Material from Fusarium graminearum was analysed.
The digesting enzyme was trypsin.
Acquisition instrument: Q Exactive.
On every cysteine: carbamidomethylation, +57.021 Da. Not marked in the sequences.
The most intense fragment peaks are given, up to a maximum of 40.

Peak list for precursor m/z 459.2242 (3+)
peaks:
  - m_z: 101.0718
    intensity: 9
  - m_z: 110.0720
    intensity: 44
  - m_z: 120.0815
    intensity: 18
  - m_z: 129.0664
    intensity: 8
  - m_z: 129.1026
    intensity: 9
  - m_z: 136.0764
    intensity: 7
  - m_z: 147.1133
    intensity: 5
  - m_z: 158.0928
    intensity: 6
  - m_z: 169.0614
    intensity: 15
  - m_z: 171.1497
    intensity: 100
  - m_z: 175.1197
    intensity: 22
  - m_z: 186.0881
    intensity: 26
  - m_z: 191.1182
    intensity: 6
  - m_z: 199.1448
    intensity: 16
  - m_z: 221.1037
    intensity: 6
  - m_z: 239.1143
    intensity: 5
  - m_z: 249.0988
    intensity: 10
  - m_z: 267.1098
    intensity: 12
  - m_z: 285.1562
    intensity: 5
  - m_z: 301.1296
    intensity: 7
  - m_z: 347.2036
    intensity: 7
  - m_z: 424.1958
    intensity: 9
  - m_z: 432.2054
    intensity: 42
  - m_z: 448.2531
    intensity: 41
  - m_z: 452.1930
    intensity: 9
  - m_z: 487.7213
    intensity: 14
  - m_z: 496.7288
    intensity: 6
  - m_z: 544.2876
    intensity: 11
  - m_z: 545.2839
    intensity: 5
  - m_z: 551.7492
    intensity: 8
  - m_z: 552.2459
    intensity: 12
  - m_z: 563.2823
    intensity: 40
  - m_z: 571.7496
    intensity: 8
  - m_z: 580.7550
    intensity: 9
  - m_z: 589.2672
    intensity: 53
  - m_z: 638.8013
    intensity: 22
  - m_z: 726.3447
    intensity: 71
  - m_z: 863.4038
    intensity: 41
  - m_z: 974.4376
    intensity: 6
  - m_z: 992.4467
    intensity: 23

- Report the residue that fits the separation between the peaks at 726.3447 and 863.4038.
  Peak-to-peak difference 137.0591; matches histidine (H), residue mass 137.0589.

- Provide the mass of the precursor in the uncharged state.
  1374.651 Da, where the mass equals 3 times (m/z − 1.00728).

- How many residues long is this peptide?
  12 residues long.

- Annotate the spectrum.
  y1	175.1197
y3	347.2036
y4	448.2531
y5	563.2823
y6	726.3447
y7	863.4038
y7 2+	432.2054
y8	992.4467
y8 2+	496.7288
y10 2+	589.2672
y11 2+	638.8013
b2	199.1448
y1-NH3	158.0928
y8-H2O	974.4376
y8-H2O 2+	487.7213
y9-H2O 2+	551.7492
y9-NH3 2+	552.2459
y10-NH3 2+	580.7550
a2	171.1497
int(GQ)	186.0881
int(EH-CO)	239.1143
int(EH-H2O)	249.0988
int(EH)	267.1098
int(VGQ)	285.1562
int(HY)	301.1296
int(GQEH)	452.1930
immonium Q	101.0718
immonium H	110.0720
immonium Y	136.0764

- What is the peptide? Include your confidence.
  VVGQEHYDTATR (confidence 99%)

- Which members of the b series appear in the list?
  b2.

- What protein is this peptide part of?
  ATP synthase subunit beta (FUG_LOCUS72795, A0A2H3GBT1, Gibberella zeae), residues 395 to 406.

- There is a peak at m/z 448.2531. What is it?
  m/z 448.2531 represents y4, namely the last 4 residues (TATR), charge 1+.